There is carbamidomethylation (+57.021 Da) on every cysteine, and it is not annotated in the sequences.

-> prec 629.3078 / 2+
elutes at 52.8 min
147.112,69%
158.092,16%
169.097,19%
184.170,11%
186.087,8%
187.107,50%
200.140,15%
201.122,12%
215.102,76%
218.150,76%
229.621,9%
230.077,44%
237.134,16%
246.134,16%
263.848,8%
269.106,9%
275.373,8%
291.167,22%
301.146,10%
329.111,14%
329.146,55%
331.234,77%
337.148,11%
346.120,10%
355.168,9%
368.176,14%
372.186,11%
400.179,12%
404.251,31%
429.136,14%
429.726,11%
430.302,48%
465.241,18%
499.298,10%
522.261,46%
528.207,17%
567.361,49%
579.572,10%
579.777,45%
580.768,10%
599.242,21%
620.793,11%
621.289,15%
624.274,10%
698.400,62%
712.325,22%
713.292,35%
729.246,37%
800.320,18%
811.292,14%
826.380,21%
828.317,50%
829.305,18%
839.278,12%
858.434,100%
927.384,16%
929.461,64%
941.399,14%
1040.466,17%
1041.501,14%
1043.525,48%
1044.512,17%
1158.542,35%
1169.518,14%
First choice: VDNACMHVLAK, 0.99
Formula: C52H88N16O16S2
Mass error: +0.4 ppm
Backbone bonds with an ion: 10 of 10
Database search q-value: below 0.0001
Source protein: Phosphate-specific transport system accessory protein PhoU (B9G79_13525, A0A1Z3NAQ3)
Location: 59-69
Organism: Bdellovibrio bacteriovorus
Neutral mass: 1256.601 Da
Assigned peaks: y1 (147.11) | int NA-28 (158.09) | int NA (186.09) | a2 (187.11) | y2-18 (200.14) | y2-17 (201.12) | b2 (215.10) | y2 (218.15) | int DN (230.08) | int HV (237.13) | int MH (269.11) | a3 (301.15) | b3 (329.15) | y3 (331.23) | int NAC (346.12) | int MHV (368.18) | a4 (372.19) | b4 (400.18) | int CMH (429.14) | y7(2+) (429.73) | y4 (430.30) | y8(2+) (465.24) | y9(2+) (522.26) | int CMHV (528.21) | y5 (567.36) | y10(2+) (579.78) | parent-17(2+) (620.79) | parent-17(2+)+i (621.29) | y6 (698.40) | a7 (800.32) | b7-17 (811.29) | b7 (828.32) | y7 (858.43) | b8 (927.38) | y8 (929.46) | b9 (1040.47) | y9 (1043.53) | y10 (1158.54)

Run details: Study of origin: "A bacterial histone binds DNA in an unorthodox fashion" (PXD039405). Conditions of this sample: organism: Bdellovibrio bacteriovorus; material: cells; extract: whole cell extract; method: Q Exactive, HCD, 120 min gradient. Proteins were cut into peptides with trypsin. The method of fragmentation was HCD.